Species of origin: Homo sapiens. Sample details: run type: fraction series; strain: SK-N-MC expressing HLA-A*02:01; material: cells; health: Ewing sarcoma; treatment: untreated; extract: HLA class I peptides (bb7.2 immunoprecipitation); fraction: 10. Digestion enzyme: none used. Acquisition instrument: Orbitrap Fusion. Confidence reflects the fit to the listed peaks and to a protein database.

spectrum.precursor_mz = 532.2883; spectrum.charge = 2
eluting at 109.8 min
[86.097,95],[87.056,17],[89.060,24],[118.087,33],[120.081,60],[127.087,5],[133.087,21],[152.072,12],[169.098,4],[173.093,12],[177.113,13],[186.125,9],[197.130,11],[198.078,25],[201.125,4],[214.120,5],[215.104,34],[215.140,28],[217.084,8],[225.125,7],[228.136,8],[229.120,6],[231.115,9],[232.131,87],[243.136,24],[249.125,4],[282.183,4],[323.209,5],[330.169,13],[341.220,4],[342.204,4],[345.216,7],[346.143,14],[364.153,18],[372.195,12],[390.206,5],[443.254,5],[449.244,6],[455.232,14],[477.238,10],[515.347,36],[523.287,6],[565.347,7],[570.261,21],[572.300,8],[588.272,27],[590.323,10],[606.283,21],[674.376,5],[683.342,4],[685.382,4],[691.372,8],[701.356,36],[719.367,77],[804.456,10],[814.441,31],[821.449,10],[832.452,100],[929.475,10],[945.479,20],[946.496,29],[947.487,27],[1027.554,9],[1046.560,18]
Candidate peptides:
#1 ELFTDLINV [0.99]
Modifications: none
Chemical formula: C49H78N10O16
Monoisotopic mass: 1062.5597 Da
Precursor mass error: +2.2 ppm
Share of listed intensity explained: 73%
Protein match: Zinc finger and BTB domain-containing protein 39 (ZBTB39, O15060)
Protein positions: 91-99
Protein's organism: Homo sapiens
Neutral mass: 1062.562 Da
Fragment assignments:
Imm-L/I	86.10
Imm-N	87.06
y(1)	118.09
Imm-F	120.08
internal-DL-CO	201.13
y(2)-H2O	214.12
y(2)-NH3	215.10
a(2)	215.14
internal-TD	217.08
b(2)-H2O	225.13
internal-IN	228.14
internal-DL	229.12
internal-FT-H2O	231.12
y(2)	232.13
b(2)	243.14
internal-FT	249.13
internal-TDL	330.17
internal-LIN	341.22
internal-DLI	342.20
y(3)	345.22
internal-FTD-H2O	346.14
internal-FTD	364.15
b(3)-H2O	372.20
b(3)	390.21
internal-TDLI	443.25
internal-LFTD	477.24
prec-H2O++	523.29
b(5)-H2O	588.27
b(5)	606.28
y(6)	674.38
a(6)	691.37
b(6)-H2O	701.36
b(6)	719.37
a(7)	804.46
b(7)-H2O	814.44
y(7)	821.45
b(7)	832.45
b(8)-NH3	929.48
b(8)	946.50